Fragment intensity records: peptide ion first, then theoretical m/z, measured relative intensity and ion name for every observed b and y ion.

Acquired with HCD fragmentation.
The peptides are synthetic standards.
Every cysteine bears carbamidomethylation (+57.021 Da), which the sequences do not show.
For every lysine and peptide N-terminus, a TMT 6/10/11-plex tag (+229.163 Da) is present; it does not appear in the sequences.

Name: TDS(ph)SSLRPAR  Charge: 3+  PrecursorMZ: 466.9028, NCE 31
172.108 ... 10 (y(3)++);
175.119 ... 71 (y(1));
246.156 ... 5 (y(2));
250.159 ... 4 (y(4)++);
306.701 ... 14 (y(5)++);
331.218 ... 11 (b(1));
343.209 ... 100 (y(3));
350.217 ... 13 (y(6)++);
393.733 ... 64 (y(7)++);
446.245 ... 47 (b(2));
786.458 ... 33 (y(7))

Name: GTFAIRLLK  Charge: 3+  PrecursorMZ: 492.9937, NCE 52
245.184 ... 1 (y(2)++);
287.192 ... 31 (b(1));
376.276 ... 72 (y(1));
388.239 ... 100 (b(2));
438.269 ... 10 (b(6)++);
471.837 ... 1 (y(6)++);
489.360 ... 34 (y(2));
494.811 ... 1 (b(7)++);
535.308 ... 96 (b(3));
602.444 ... 15 (y(3));
606.345 ... 74 (b(4));
719.429 ... 12 (b(5))

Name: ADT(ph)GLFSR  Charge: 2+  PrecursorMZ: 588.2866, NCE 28
175.119 ... 26 (y(1));
262.151 ... 13 (y(2));
301.207 ... 6 (b(1));
409.219 ... 31 (y(3));
416.234 ... 42 (b(2));
522.303 ... 3 (y(4));
579.325 ... 100 (y(5));
597.248 ... 11 (b(3));
760.339 ... 7 (y(6));
767.354 ... 23 (b(5));
914.422 ... 8 (b(6))

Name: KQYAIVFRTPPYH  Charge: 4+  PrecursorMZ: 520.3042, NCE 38
156.077 ... 100 (y(1));
294.218 ... 3 (b(1)++);
319.140 ... 2 (y(2));
358.247 ... 8 (b(2)++);
416.193 ... 2 (y(3));
439.779 ... 11 (b(3)++);
475.297 ... 20 (b(4)++);
488.975 ... 10 (b(8)+++);
513.246 ... 4 (y(4));
522.657 ... 7 (b(9)+++);
531.839 ... 16 (b(5)++);
555.008 ... 4 (b(10)+++);
581.373 ... 12 (b(6)++);
587.359 ... 11 (b(11)+++);
641.713 ... 9 (b(12)+++);
654.908 ... 4 (b(7)++);
732.958 ... 1 (b(8)++);
783.482 ... 1 (b(9)++);
917.463 ... 1 (y(7))

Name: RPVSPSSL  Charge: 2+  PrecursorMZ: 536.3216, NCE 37
132.102 ... 51 (y(1));
219.134 ... 100 (y(2));
306.166 ... 7 (y(3));
383.742 ... 29 (b(5)++);
386.271 ... 61 (b(1));
427.258 ... 51 (b(6)++);
470.774 ... 75 (b(7)++);
589.319 ... 7 (y(6));
686.372 ... 67 (y(7));
766.477 ... 13 (b(5));
853.509 ... 9 (b(6));
940.541 ... 8 (b(7))